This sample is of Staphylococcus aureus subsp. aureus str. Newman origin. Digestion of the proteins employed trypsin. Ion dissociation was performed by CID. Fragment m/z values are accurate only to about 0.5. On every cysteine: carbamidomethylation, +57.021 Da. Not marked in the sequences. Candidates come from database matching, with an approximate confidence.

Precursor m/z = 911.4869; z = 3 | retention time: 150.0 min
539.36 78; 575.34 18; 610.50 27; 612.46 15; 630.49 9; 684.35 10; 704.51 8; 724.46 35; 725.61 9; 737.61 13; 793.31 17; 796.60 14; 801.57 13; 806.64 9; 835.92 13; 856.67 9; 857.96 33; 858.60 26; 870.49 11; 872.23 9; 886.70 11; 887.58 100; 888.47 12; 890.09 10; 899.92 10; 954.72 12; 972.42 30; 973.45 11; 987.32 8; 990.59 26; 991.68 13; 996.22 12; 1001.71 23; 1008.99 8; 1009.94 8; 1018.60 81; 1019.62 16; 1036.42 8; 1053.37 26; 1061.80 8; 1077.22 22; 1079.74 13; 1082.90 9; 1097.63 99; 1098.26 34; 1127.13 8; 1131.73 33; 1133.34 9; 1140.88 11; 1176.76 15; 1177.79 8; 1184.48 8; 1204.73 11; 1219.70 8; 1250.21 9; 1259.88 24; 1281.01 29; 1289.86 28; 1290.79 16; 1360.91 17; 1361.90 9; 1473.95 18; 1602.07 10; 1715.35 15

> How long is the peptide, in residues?
It contains 25 residues.

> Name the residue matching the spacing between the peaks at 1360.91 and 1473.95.
Observed difference: 113.04. Matching residue: leucine or isoleucine (L/I). Residue mass: 113.08.

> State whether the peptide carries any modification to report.
Yes, report a heavy SILAC label on K25.

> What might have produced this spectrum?
SFINLSQTVGELAIQLMYNAPSSIK(+8) (99%)

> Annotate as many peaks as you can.
887.58 y8+, 1097.63 b20++, 1018.60 y9+, 539.36 y5+, 724.46 y7+, 1131.73 y10+, 857.96 b16++, 972.42 y18++, 1281.01 b24-H2O++, 1289.86 b12+ or b24++, 610.50 y6+, 1053.37 b19-H2O++, 990.59 b9+, 1259.88 y11+, 1473.95 b14+, 575.34 b5+, 1360.91 b13+, 1019.62 y9+ isotope, 1176.76 b11+, 1079.74 y20++, 737.61 b14++, 991.68 b9+ isotope, 801.57 b15++, 888.47 y8+ isotope, 996.22 b18-H2O++, 870.49 y8-NH3+, 1602.07 b15+, 1361.90 b13+ isotope, 630.49 y11++, 872.23 y16++, 725.61 y7+ isotope, 1036.42 y19++, 1177.79 b11+ isotope, 1184.48 y22-H2O++

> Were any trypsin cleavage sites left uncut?
No missed cleavages.